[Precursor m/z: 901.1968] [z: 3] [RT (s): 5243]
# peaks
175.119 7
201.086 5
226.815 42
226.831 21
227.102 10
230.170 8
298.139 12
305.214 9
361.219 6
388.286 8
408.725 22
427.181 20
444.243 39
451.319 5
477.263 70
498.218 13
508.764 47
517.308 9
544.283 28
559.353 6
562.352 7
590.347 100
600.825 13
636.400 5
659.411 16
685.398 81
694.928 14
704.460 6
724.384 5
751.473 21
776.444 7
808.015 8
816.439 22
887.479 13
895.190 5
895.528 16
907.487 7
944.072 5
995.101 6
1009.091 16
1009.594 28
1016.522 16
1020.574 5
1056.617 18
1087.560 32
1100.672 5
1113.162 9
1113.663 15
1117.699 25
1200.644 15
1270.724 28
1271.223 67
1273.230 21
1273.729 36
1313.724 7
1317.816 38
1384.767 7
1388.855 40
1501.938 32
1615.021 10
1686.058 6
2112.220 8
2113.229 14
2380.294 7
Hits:
1. [+304.2071]-GDIPEAEAILASIK[+304.2071]PAGVVSR (firm)
Calculated mass: 2700.5671 Da
Mass error: +0.5 ppm
Bond coverage: 14 of 20
Stretches of unproven order: G1-D2, P4-E5, S12-I13, P15-A16, G17-V18, V19-S20
Fragment ions:
- 175.119: y1+
- 201.086: internal-EA
- 227.102: internal-PE
- 298.139: internal-PEA
- 305.214: intact tag
- 361.219: y3+
- 427.181: internal-PEAE
- 477.263: b2+
- 498.218: internal-PEAEA
- 517.308: y5+
- 559.353: y8++
- 562.352: a3+
- 590.347: b3+
- 659.411: y10++
- 685.398: y7+
- 694.928: y11++
- 704.460: internal-ASIK[+304.2071]
- 751.473: y12++
- 808.015: y13++
- 816.439: b5+
- 887.479: b6+
- 895.190: precursor-H2O+++
- 895.528: precursor-NH3+++
- 1009.091: b14++
- 1009.594: b14++ isotope
- 1016.522: b7+
- 1056.617: y18++
- 1087.560: b8+
- 1100.672: y8-NH3+
- 1113.162: y19++
- 1113.663: y19++ isotope
- 1117.699: y8+
- 1200.644: b9+
- 1313.724: b10+
- 1317.816: y10+
- 1384.767: b11+
- 1388.855: y11+
- 1501.938: y12+
- 1615.021: y13+
- 1686.058: y14+
- 2112.220: y18+
- 2113.229: y18+ isotope

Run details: Digestion of the proteins employed trypsin. Source instrument: Orbitrap Fusion Lumos.